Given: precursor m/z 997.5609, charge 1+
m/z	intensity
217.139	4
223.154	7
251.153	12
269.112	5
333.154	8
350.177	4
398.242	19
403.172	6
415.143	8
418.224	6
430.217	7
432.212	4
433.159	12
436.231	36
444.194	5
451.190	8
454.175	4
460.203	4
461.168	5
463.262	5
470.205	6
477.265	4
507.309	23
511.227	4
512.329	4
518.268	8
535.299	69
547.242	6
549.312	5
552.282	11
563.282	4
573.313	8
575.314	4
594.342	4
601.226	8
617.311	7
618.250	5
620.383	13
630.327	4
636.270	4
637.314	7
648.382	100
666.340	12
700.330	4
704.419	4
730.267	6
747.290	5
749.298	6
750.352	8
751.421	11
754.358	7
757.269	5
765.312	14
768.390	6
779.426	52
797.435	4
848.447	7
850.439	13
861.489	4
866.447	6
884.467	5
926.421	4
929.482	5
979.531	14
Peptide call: HIGQVIMSI - almost certain, 99%
Modified residues: none; Precursor mass error: +11.0 ppm; Intensity explained: 58%; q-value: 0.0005; Measured neutral mass: 996.554 Da; Stretches of unproven order: H1-I2, G3-Q4
Annotation:
* 223.154 = a2
* 251.153 = b2
* 350.177 = y3
* 398.242 = internal IGQV
* 418.224 = b4-H2O
* 436.231 = b4
* 463.262 = y4
* 507.309 = a5
* 518.268 = b5-NH3
* 535.299 = b5
* 620.383 = a6
* 648.382 = b6
* 751.421 = a7
* 779.426 = b7
* 848.447 = b8-H2O
* 866.447 = b8
* 979.531 = precursor-H2O

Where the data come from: The origin of the sample is Homo sapiens. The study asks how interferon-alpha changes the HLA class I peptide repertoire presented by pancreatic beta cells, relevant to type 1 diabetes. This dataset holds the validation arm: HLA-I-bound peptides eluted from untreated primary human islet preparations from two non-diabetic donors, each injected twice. Conditions of this sample: material: pancreatic islets; clinical group: non-diabetic donor; treatment: none (untreated); extract: HLA class I-bound peptides (W6/32 immunoprecipitation). No protease digestion was performed before the peptides were measured. Measured on timsTOF SCP.